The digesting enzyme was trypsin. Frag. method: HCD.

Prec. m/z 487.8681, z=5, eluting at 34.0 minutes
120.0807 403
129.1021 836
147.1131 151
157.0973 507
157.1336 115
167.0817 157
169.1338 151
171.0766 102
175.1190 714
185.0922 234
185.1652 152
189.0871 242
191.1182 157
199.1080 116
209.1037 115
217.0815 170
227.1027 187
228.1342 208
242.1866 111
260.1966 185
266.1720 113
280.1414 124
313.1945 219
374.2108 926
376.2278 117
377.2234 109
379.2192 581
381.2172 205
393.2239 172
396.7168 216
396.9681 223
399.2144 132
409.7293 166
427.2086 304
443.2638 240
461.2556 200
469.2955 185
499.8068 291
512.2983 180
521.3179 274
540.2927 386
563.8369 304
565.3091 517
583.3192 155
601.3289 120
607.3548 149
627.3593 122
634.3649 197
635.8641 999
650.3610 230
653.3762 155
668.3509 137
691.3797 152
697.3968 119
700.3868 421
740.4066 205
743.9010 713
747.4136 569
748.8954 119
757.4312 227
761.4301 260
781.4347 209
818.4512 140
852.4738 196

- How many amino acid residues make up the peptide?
  The peptide is 24 residues long.

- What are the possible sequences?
  FAAHLIAGAPSEGSGALKPELSRR 0.99

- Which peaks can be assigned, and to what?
  120.0807 immonium F | 157.0973 internal PS-CO | 167.0817 internal PS-H2O | 175.1190 y1 | 185.0922 internal PS | 189.0871 internal SE-CO | 191.1182 a2 | 199.1080 internal PE-CO | 209.1037 internal AH | 217.0815 internal SE | 227.1027 internal PE | 242.1866 internal LK | 266.1720 y4^2+ | 280.1414 internal AAH | 376.2278 y10^3+ | 379.2192 y6^2+ | 393.2239 internal AAHL | 399.2144 a4 | 427.2086 b4 | 443.2638 y7^2+ | 499.8068 y8^2+ | 512.2983 a5 | 540.2927 b5 | 563.8369 y10^2+ | 583.3192 internal PELSR | 607.3548 y11^2+ | 635.8641 y12^2+ | 653.3762 b6 | 691.3797 y13-H2O^2+ | 700.3868 y13^2+ | 740.4066 y6-NH3 | 743.9010 y14^2+ | 757.4312 y6 | 781.4347 b8 | 852.4738 b9

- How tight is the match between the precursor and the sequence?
  A theoretical m/z of 487.8689 puts the error at -1.6 ppm.

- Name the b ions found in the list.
  b4, b5, b6, b8 and b9.

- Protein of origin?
  Nucleolar complex protein 3 homolog (NOC3L, Q8WTT2), residues 707 to 730.